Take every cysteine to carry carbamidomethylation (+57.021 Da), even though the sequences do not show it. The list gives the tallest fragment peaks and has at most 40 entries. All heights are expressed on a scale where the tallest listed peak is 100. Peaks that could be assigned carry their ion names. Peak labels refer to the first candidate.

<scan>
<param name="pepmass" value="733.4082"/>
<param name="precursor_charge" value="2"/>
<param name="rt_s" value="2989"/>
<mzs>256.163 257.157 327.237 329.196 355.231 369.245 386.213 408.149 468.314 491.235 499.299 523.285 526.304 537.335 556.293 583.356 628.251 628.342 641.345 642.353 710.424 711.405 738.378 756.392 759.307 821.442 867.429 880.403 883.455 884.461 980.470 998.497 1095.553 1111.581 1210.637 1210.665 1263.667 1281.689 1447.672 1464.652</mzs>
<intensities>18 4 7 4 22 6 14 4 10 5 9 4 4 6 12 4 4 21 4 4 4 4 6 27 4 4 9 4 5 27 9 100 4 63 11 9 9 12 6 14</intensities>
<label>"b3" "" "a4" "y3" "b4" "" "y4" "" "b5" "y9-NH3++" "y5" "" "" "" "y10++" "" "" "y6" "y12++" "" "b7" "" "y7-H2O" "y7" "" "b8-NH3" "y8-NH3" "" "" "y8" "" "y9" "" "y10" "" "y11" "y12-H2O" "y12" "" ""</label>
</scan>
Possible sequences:
1. AIAVLNQQEIGGPR - 0.99
PTMs: none
Calculated mass: 1464.8049 Da
Explained intensity: 80%
Bond coverage: 10 of 13
Protein match: Alpha-galactosidase (gla, A0A8C9ZC05)
Location: 338-351
Precursor neutral mass: 1464.802 Da
Stretches of unproven order: A1-I2, G12-R14

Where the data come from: Enzymatic digestion was performed using trypsin. These spectra were measured on timsTOF Pro.